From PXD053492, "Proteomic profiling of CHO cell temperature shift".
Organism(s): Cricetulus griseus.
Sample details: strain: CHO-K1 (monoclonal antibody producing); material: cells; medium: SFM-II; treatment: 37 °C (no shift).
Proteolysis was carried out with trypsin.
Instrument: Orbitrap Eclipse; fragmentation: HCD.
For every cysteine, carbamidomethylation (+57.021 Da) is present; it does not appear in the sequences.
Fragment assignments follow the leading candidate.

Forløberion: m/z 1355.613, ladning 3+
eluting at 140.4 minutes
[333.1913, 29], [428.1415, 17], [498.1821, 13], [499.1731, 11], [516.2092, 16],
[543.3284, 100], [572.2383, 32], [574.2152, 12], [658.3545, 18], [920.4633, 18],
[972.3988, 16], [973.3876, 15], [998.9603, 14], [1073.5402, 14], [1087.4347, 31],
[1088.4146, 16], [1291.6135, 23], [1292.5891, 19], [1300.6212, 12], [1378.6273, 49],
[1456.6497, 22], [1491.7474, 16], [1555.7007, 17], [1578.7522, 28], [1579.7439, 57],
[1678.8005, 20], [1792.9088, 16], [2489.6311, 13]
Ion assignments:
y2 333.1913
y4 543.3284
y5 658.3545
y7 920.4633
y10 1291.6135
y11 1378.6273
y13 1578.7522
b5 516.2092
b9 972.3988
b10 1087.4347
b4-17 428.1415
b5-17 499.1731
internal PDPFD 572.2383
Best hit: QNSDAPDPFDPTAVVAEFENQDVSLSNEQDFDPLWK
How sure: highly likely, 90%
Other possibilities: none
Calculated monoisotopic mass: 4063.8236 Da | Bond coverage: 10 of 35 | Taxon: Cricetulus griseus | Residues the ladder does not order: Q1-A5, P6-F9, P11-V23, S24-L25, N27-Q29, D30-F31, P33-L34, W35-K36